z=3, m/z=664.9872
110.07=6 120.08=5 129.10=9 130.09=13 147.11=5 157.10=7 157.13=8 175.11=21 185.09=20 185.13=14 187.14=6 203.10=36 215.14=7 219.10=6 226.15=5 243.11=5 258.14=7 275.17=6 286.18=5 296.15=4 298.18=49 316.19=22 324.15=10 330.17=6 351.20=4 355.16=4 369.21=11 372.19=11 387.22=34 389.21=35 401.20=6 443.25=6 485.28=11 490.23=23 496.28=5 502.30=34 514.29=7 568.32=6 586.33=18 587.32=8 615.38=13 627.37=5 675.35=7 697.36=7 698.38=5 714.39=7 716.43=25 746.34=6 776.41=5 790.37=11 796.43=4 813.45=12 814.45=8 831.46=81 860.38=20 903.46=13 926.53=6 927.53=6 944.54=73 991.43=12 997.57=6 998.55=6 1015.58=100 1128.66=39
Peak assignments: 147.11 is y1 +K, 490.23 is y4 +PMD, 675.35 is y6 +GK, 790.37 is y7 +D, 903.46 is y8 +I, 324.15 is b2 +HW, 746.34 is b6, 860.38 is b7 +N, 991.43 is b8 +M, 129.10 is y1-H2O, 130.09 is y1-NH3, 296.15 is a2, 110.07 is imm(H), 120.08 is imm(F)
Top hit: HWFFAGNMVIDGKPMDK
Certainty: 90%
Formula: C92H133N23O23S2
Calculated monoisotopic mass: 1991.9386 Da
Cleavages seen: 9 of 16
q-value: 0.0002
Measured neutral mass: 1991.940 Da
Residues the ladder does not order: H1-W2, F3-G6, G12-K13, P14-D16
Probable co-eluting peptide: TTIAIDTILNQK [z=2] - 203.10 is b2, 275.17 is y2, 316.19 is b3, 387.22 is b4, 389.21 is y3, 502.30 is y4, 615.38 is y5, 716.43 is y6, 831.46 is y7, 944.54 is y8, 1015.58 is y9, 1128.66 is y10

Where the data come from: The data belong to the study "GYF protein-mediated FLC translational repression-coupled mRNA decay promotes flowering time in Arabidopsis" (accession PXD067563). The sample was taken from Arabidopsis thaliana. The sample: material: seedlings; time: 1 week old; genotype: wild type; treatment: GFP-Trap pull-down; extract: GFP-Trap immunoprecipitate, on-bead digest. Proteins were proteolysed with trypsin. Mass spectrometer: Orbitrap Eclipse. Fragmentation method: HCD.